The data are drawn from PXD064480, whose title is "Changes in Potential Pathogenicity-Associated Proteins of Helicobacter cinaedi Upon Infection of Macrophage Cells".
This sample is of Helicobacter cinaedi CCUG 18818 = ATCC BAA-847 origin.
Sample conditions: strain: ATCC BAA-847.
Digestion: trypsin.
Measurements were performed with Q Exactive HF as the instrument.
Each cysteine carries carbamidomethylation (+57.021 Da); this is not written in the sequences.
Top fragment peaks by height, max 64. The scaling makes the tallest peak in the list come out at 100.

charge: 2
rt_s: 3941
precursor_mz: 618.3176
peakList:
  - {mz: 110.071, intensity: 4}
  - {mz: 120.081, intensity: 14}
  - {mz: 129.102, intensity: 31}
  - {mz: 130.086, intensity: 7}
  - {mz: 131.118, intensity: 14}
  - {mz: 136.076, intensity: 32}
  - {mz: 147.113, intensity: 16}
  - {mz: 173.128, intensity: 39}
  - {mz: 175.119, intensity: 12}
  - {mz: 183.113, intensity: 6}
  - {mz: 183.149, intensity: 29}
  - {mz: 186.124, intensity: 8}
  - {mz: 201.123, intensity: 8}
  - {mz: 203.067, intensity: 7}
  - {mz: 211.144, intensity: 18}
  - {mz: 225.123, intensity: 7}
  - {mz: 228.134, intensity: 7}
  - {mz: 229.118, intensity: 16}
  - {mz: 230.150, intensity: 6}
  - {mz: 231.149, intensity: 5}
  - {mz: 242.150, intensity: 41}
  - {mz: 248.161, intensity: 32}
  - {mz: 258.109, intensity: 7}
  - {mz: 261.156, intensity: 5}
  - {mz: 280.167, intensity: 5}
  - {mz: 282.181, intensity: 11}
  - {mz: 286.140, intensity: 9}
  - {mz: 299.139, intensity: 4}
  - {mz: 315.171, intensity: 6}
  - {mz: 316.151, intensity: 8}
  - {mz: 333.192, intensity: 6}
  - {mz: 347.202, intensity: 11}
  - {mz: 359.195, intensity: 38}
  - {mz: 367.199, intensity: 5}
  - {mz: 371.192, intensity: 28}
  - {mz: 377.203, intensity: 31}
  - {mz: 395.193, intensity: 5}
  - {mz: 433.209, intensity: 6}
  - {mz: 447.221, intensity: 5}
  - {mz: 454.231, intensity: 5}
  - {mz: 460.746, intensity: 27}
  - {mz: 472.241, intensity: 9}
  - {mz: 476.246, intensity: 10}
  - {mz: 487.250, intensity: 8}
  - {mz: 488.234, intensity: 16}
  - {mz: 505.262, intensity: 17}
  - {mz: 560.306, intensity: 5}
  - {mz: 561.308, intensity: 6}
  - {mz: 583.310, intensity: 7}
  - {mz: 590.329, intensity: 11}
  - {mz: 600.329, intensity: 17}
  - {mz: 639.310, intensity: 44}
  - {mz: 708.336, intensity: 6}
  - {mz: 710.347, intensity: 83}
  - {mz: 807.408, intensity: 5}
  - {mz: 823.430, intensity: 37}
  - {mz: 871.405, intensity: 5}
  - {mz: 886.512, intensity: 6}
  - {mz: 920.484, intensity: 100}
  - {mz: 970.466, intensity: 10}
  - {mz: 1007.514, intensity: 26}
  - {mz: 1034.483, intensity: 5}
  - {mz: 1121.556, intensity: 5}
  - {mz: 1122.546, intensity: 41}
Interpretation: IN(+0.98)SPLAYETAR (confidence 0.99)
Modifications: deamidation on N2; Error: +1.0 ppm; Share of listed intensity explained: 50%; Cleavages seen: 9 of 10; Organism: Helicobacter cinaedi; Order not fixed by the main ion series: T9-A10
Fragment matches:
175.119	y1
347.202	y3
476.246	y4
639.310	y5
710.347	y6
823.430	y7
920.484	y8
460.746	y8(2+)
1007.514	y9
1122.546	y10
229.118	b2
316.151	b3
395.193	b4-H2O
201.123	a2
183.149	internal PL-CO
203.067	internal N(+0.98)S
211.144	internal PL
282.181	internal PLA
136.076	Y immonium